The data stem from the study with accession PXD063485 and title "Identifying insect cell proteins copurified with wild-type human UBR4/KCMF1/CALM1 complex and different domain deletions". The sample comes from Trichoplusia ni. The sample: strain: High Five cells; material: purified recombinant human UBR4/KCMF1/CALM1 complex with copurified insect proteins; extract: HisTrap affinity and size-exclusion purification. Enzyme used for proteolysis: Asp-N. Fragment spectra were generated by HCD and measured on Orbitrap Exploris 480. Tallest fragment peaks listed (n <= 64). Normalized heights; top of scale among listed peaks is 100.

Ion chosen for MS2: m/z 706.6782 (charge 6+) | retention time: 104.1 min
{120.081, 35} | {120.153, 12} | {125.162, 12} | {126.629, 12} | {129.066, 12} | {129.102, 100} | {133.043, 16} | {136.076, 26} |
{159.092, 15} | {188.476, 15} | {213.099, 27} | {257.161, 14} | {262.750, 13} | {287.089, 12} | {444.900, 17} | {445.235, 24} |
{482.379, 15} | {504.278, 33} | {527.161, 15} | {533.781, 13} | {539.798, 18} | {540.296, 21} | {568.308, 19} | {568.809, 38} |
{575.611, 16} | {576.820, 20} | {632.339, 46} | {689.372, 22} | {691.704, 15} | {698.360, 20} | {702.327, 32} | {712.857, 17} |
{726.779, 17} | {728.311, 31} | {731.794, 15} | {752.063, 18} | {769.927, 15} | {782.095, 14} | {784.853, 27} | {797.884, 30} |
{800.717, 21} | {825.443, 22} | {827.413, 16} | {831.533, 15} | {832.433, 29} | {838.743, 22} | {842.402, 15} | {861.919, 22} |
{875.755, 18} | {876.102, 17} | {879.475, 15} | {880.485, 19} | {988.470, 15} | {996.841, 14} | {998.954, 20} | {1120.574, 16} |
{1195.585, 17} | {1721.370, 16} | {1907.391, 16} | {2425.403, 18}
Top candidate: MREIVHLQAGQC[+57.0215]GNQIGAKFWEIISDEHGIDPTGAYHG
Certainty: uncertain
Alternatives: MREIVHIQAGQC[+57.0215]GNQIGAKFWEIISDEHGIDPTGAYHG (uncertain)
Mass alone cannot separate the I and L versions.
Identified fragments for the leading candidate: Imm-F (120.08), Imm-C(cam) (133.04), Imm-Y (136.08), Imm-W (159.09), y2 (213.10), GAK internal (257.16), b8++ (504.28), b9++ (539.80), b9++ isotope (540.30), b10++ (568.31), b11++ (632.34), y7 (702.33), y14++ (728.31), y15++ (784.85), b14++ (797.88), y22+++ (800.72), b15++ (861.92), b7 (879.48), y18++ (998.95)